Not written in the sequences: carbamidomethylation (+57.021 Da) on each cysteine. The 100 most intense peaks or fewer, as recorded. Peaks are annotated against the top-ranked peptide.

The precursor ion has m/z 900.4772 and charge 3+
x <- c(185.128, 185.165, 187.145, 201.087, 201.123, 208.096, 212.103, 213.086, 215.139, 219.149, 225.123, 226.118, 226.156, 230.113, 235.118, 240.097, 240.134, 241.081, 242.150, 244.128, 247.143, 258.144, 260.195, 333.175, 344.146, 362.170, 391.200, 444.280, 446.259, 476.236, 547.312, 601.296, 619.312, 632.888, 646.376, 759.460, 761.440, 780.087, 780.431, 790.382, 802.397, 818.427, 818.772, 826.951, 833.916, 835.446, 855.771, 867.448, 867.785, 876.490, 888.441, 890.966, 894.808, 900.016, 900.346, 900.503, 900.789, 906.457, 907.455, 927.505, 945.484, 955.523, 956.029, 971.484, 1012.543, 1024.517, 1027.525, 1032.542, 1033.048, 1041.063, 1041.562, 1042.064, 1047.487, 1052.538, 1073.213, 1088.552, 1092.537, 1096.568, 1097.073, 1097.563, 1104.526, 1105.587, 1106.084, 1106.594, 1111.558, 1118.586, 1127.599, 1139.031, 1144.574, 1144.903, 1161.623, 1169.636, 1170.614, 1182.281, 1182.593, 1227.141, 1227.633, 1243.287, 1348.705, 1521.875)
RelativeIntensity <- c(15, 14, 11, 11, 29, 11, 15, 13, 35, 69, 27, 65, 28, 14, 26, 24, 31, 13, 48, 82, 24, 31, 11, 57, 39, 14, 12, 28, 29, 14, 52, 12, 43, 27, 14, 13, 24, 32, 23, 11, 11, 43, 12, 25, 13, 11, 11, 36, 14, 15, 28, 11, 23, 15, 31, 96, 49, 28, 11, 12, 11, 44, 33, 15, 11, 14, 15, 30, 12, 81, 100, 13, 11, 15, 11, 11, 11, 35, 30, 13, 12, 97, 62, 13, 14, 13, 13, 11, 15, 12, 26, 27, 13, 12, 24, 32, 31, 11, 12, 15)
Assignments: y20(2+) M+1 1041.562; y21(2+) 1105.587; internal-DK 244.128; y20(2+) 1041.063; a2 219.149; y21(2+) M+1 1106.084; y3 333.175; y5 547.312; y18(2+) 955.523; b5 619.312; y23(3+) 818.427; y24(3+) 867.448; internal-TL 215.139; y21-H2O(2+) 1096.568; y18(2+) M+1 956.029; y22(3+) 780.087; y23(2+) 1227.141; y2-H2O 258.144; y23(2+) M+1 1227.633; y21-H2O(2+) M+1 1097.073; y20-NH3(2+) 1032.542; y4 446.259; internal-TV 201.123; y11(2+) 632.888; y22(2+) 1169.636; y15(2+) 826.951; y14(2+) 761.440; b2 247.143; precursor-NH3(3+) 894.808; y16(2+) 876.490; b19(2+) 1027.525; y14 1521.875; y6 646.376; b3 362.170; y24(3+) M+1 867.785; y20(2+) M+2 1042.064; b21(2+) 1127.599; y21(2+) M+2 1106.594; y7 759.460; b21-H2O(2+) 1118.586; internal-FDK 391.200; b5-H2O 601.296; y20-NH3(2+) M+1 1033.048; b7 790.382; internal-TL-CO 187.145; internal-AE 201.087; y19(2+) 1012.543
Top candidate: VFDKEGNGTVMGAEIRHVLVTLGEK [very high]
Mods: none
Calculated monoisotopic mass: 2698.4112 Da
Intensity explained: 58%
Bond coverage: 16 of 24
Protein match: Myosin light polypeptide 6 (MYL6, P60660)
Species: Homo sapiens
Precursor neutral mass: 2698.410 Da
Order taken from the database: G8-T9, G12-E14, I15-V18, G23-K25

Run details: This sample is of Homo sapiens origin. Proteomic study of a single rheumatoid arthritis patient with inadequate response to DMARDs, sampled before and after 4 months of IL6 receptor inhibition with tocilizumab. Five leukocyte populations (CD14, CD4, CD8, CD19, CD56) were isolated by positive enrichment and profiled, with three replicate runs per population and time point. Sample conditions: clinical group: rheumatoid arthritis; material: CD14+ monocytes; method: LC-MS/MS Q Exactive. Enzyme used for proteolysis: trypsin. Method used for fragmentation: HCD.